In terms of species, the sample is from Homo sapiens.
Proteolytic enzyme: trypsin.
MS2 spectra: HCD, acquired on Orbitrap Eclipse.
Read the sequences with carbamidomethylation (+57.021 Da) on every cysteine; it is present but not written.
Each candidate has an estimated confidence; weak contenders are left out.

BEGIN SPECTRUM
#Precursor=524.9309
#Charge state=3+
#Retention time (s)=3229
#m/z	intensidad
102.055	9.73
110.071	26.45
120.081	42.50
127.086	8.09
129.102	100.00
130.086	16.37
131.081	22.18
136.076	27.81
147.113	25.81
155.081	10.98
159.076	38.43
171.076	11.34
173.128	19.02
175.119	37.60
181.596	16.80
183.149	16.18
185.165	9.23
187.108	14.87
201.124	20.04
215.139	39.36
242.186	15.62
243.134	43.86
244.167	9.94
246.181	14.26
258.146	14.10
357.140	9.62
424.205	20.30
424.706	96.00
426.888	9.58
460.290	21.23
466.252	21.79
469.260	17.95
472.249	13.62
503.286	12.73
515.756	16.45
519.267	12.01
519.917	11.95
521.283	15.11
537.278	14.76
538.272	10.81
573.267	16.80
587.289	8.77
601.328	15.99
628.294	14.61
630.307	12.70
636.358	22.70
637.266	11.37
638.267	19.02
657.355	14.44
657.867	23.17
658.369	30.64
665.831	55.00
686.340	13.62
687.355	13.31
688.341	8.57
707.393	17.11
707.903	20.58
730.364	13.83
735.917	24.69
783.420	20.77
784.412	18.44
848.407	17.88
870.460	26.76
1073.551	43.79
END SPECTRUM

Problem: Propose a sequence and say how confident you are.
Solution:
- LEASSSQSFGLGPHR (prob. 99%)

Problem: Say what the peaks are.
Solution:
175.119	y1 +R
466.252	y4 +GPH
636.358	y6 +GL
783.420	y7 +F
870.460	y8 +S
630.307	y12++
665.831	y13++ +A
243.134	b2 +LE
215.139	a2
102.055	imm E
110.071	imm H
120.081	imm F

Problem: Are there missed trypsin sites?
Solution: None.